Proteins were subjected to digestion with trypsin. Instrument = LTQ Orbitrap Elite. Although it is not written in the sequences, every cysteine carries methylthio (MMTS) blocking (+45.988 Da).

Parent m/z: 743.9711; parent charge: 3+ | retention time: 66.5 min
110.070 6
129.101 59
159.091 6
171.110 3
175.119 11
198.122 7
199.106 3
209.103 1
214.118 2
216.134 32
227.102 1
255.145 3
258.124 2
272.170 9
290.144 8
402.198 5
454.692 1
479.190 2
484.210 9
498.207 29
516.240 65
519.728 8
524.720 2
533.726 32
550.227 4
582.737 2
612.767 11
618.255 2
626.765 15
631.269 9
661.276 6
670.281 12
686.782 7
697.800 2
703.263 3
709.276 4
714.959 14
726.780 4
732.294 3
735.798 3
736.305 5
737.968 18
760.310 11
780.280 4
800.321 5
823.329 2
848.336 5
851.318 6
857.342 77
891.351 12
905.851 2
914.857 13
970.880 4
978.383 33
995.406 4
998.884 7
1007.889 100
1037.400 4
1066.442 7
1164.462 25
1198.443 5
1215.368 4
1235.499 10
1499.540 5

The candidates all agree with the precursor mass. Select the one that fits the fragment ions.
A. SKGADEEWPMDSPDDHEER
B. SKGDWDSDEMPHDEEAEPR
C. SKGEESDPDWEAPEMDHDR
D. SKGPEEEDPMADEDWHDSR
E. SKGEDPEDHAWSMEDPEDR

E - SKGEDPEDHAWSMEDPEDR. Match counts for b and y ions: 5 for A, 6 for B, 8 for C, 3 for D and 26 for E.

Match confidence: confident, 99%
Peak annotations: immonium H = 110.070 | immonium W = 159.091 | y1 = 175.119 | b2-18 = 198.122 | b2-17 = 199.106 | int HA = 209.103 | b2 = 216.134 | int PE = 227.102 | b3-18 = 255.145 | int AW = 258.124 | y2 = 290.144 | b4 = 402.198 | int PEDH = 479.190 | b9^2 = 498.207 | y4 = 516.240 | b10-18^2 = 524.720 | b10^2 = 533.726 | int PEDHA = 550.227 | y9^2 = 582.737 | y10^2 = 618.255 | b11^2 = 626.765 | y5 = 631.269 | b12-18^2 = 661.276 | b12^2 = 670.281 | y11^2 = 686.782 | y18^3 = 714.959 | b13^2 = 735.798 | int PEDHAW = 736.305 | precursor-18^3 = 737.968 | y6 = 760.310 | b14^2 = 800.321 | y14-18^2 = 848.336 | y14^2 = 857.342 | y7 = 891.351 | y15-18^2 = 905.851 | y15^2 = 914.857 | b17^2 = 970.880 | y8 = 978.383 | b9 = 995.406 | y17-18^2 = 998.884 | y17^2 = 1007.889 | b10 = 1066.442 | y9 = 1164.462 | y10 = 1235.499